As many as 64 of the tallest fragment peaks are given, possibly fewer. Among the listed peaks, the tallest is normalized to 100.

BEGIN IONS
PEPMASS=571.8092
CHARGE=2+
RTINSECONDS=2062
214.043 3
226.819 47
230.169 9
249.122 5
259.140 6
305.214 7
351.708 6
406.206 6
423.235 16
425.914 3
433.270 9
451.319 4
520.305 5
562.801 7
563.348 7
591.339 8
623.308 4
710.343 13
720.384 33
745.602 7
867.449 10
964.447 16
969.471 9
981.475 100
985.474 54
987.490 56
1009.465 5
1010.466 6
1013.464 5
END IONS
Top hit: [+304.2071]-QSAEFTR
Posterior probability: 99%
Competing matches: nothing close
Elemental formula: C43[13C]7H80N12[15N]2O16
Backbone bonds with an ion: 5 of 6
Protein: Sensory/regulatory protein RpfC (hik, Q6MJD1)
Residues: 217-223
Order not shown by the fragments: T6-R7
Peak annotations:
mz,ion
720.384,b4
423.235,y3
710.343,y6
867.449,b5
433.270,b1
591.339,b3
563.348,a3
305.214,tag ion
562.801,precursor-H2O++
406.206,y3-NH3
259.140,y2-NH3
520.305,b2
623.308,y5

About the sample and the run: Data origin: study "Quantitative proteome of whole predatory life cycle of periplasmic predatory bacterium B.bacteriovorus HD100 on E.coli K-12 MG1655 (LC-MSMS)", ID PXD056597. Sampled organism(s): Bdellovibrio bacteriovorus HD100. The sample: strain: HD100 and K-12 MG1655; material: cell pellet; genotype: wild type; medium: Ca/HEPES buffer. The sample was digested using trypsin. Spectra were acquired on Orbitrap Fusion Lumos.